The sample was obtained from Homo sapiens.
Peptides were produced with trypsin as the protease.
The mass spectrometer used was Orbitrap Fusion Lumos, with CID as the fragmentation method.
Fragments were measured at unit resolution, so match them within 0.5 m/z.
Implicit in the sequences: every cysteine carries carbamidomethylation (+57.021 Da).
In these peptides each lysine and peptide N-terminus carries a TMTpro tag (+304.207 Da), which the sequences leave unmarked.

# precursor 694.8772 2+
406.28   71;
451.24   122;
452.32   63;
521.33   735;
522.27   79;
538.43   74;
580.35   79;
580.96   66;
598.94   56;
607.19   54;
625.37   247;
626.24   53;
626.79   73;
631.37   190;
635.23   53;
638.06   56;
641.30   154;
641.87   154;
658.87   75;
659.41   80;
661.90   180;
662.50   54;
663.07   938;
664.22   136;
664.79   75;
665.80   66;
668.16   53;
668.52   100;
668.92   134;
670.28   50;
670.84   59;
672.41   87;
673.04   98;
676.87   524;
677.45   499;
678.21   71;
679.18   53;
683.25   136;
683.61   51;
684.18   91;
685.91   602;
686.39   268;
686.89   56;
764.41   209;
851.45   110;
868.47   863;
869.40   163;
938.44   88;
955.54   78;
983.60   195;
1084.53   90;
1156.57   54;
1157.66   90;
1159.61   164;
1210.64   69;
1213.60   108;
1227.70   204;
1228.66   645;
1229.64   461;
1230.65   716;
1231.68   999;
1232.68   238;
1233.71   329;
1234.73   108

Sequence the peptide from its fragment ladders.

The 2+ precursor at m/z 694.8772 corresponds to a neutral mass of 1387.740 Da.

y ladder, read from the C-terminal end, beginning with water plus a proton (19.018):
y1 451.24: +432.22 = K(+304.21)
y2 538.43: +87.19 = S
y3 625.37: +86.94 = S
y ion 868.47: +243.10 = a mass that would fit D + Q, or E + N, or G + W, or R + S
y ion 983.60: +115.13 = D
Interval from the last y ion to the full peptide (MH+): 405.15 = T with the terminal +304.21

b ions in order from the N-terminus, measured from a proton (1.007):
b1 406.28: +405.27 = T with the terminal +304.21
b2 521.33: +115.05 = D
b ion 635.23: +113.90 = possibly N, or G + G
b ion 764.41: +129.18 = E
b ion 851.45: +87.04 = S
b ion 938.44: +86.99 = S
Last b -> MH+ - H2O (whole peptide): 432.30 = K(+304.21)

So far the sequence reads TD{113.90}ESSK, with masses in place of the unread parts.

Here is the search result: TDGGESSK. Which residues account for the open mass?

GG weighs 114.043, for the gap of 113.90.
Whole peptide: calculated 1387.744 Da, measured 1387.740.

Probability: 99%
Marked peaks:
b1 406.28
y1 451.24
b2 521.33
b2 M+1 522.27
y2 538.43
y3 625.37
y3 M+1 626.24
b4 635.23
p-H2O^2 685.91
b5 764.41
b6 851.45
y6 868.47
y6 M+1 869.40
b7 938.44
y7 983.60